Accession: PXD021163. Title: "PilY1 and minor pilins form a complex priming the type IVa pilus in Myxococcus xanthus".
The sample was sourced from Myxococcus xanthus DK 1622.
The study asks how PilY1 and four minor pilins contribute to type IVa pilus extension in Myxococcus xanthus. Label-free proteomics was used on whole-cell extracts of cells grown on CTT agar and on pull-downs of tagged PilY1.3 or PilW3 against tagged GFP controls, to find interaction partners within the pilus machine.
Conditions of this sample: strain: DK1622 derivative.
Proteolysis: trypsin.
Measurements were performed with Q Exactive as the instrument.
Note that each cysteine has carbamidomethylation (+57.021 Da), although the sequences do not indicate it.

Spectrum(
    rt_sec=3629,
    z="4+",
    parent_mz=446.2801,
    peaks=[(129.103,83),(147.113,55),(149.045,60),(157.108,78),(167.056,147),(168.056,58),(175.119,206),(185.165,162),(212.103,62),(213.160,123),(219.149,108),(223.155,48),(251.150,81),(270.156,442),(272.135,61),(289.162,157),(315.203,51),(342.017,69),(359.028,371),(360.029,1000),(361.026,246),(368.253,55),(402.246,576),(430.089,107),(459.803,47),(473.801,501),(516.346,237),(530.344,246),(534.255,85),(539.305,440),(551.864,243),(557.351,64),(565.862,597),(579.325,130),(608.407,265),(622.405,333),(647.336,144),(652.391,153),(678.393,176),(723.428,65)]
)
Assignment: RPLLRVPNLAIHLNR (99%)
Modifications: none; Molecular formula: C80H140N28O18; Calculated mass: 1781.0900 Da; Precursor error: +0.7 ppm; Explained intensity: 51%; Bonds covered: 8 of 14; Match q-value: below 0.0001; Stretches of unproven order: R1-V6, P7-N8
Fragment matches:
- 175.119: y1
- 289.162: y2
- 402.246: y3
- 539.305: y4
- 270.156: y4(2+)
- 652.391: y5
- 723.428: y6
- 368.253: b6(2+)
- 473.801: b8(2+)
- 530.344: b9(2+)
- 565.862: b10(2+)
- 622.405: b11(2+)
- 157.108: y1-H2O
- 272.135: y2-NH3
- 557.351: b10-NH3(2+)
- 212.103: int(PN)
- 223.155: int(IH-CO)
- 251.150: int(IH)